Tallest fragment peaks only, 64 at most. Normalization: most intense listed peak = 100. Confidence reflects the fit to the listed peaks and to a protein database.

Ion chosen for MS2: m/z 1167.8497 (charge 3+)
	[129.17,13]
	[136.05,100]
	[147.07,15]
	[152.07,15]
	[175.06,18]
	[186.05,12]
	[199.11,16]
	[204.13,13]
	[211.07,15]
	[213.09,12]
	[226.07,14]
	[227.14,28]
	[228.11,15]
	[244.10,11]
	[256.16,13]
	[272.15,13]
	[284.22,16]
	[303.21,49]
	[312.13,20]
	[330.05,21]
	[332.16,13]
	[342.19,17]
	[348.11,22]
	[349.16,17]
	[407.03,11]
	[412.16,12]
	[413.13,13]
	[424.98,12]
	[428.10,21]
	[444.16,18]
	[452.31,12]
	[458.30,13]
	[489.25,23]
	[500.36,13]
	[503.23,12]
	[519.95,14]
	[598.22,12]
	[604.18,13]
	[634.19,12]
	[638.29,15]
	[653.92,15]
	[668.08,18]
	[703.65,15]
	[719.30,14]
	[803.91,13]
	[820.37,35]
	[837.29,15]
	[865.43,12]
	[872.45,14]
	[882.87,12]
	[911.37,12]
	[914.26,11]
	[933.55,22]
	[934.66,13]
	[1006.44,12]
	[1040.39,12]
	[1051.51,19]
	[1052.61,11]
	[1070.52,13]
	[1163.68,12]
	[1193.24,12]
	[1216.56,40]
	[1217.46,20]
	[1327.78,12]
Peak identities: no ion series assigned
Interpretation: none found
Measured neutral mass: 3500.527 Da

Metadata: This one is from Mus musculus. Acquired on Orbitrap Fusion Lumos. The fragment scans are low resolution (about ±0.5 m/z).